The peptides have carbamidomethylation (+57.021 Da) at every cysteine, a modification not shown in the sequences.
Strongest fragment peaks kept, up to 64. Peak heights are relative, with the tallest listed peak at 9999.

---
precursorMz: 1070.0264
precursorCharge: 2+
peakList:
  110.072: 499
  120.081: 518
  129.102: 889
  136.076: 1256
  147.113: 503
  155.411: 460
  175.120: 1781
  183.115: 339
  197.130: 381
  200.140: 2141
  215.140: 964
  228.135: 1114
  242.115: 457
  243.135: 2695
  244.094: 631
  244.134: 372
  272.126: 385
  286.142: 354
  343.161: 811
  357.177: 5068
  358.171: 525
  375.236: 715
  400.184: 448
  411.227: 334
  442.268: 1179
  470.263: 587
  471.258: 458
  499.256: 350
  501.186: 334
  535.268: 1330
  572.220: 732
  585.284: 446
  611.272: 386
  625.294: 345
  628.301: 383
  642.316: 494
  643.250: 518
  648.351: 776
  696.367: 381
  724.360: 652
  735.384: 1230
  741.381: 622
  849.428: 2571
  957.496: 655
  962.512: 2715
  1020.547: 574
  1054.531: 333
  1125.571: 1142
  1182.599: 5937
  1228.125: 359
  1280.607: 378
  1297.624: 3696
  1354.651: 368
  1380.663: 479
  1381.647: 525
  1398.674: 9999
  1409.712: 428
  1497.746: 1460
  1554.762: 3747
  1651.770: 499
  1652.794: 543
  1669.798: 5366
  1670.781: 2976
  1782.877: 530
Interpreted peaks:
175.120 → y1
375.236 → y3
535.268 → y4
648.351 → y5
735.384 → y6
849.428 → y7
962.512 → y8
1125.571 → y9
1182.599 → y10
1297.624 → y11
1398.674 → y12
1497.746 → y13
1554.762 → y14
1669.798 → y15
1782.877 → y16
243.135 → b2
357.177 → b3
470.263 → b4
585.284 → b5
642.316 → b6
741.381 → b7
1280.607 → y11-17
1380.663 → y12-18
1381.647 → y12-17
1651.770 → y15-18
724.360 → b7-17
215.140 → a2
442.268 → a4
200.140 → int. NI-28
228.135 → int. NI
244.094 → int. EN
272.126 → int. N(deam)GV
286.142 → int. IN(deam)G
343.161 → int. NIN(deam)
400.184 → int. NIN(deam)G
136.076 → immonium Y
Peptide: LENIN(deam)GVTDGYLNSLCTVR
Est. probability: 0.99
Elemental formula: C90H147N25O33S; Calculated mass: 2138.0314 Da; Error: +3.2 ppm; Matched intensity: 81%; Bond coverage: 16 of 18; Protein: Desmoplakin (DSP, P15924); Neutral mass: 2138.038 Da

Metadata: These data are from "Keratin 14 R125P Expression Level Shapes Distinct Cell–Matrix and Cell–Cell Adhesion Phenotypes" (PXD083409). The sample comes from Homo sapiens. Sample conditions: material: integrin adhesion complexes from keratinocytes; time: 72 h culture; extract: DTBP-crosslinked integrin adhesion complex isolation, in-gel trypsin digestion. Digestion enzyme: trypsin. The instrument used was Q Exactive HF.